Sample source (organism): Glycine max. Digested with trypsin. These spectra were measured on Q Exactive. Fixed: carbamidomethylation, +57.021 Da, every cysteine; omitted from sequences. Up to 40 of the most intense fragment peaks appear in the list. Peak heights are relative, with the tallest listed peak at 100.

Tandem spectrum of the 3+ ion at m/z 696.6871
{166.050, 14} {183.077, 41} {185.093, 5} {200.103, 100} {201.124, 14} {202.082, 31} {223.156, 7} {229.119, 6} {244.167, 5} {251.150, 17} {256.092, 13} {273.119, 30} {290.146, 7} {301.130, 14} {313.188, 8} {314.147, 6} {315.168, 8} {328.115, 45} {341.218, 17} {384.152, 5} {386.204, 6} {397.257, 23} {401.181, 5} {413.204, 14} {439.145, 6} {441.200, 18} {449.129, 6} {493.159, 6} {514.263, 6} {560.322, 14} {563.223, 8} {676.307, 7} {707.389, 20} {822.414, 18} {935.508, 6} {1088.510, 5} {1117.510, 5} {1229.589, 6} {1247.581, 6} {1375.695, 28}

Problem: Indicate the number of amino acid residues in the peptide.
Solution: Peptide length = 18 residues.

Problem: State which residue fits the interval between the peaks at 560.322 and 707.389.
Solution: Delta = 147.067; match: phenylalanine (F) (residue mass 147.068).

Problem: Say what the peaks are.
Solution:
- y3+, 397.257
- y4+, 560.322
- y5+, 707.389
- y6+, 822.414
- y7+, 935.508
- y11+, 1375.695
- b2+, 200.103
- b3+, 313.188
- b5+, 514.263
- b2-NH3+, 183.077
- int IS, 201.124
- int SN, 202.082
- int HL-CO, 223.156
- int DL, 229.119
- int HL, 251.150
- int SNA, 273.119
- int YH, 301.130
- int NAQ, 314.147
- int ISN, 315.168
- int PDD, 328.115
- int ISNA, 386.204
- int SNAQ, 401.181
- int PDDL, 441.200
- int DFYH, 563.223

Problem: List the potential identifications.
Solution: AQISNAQPDDLIDFYHLK 99%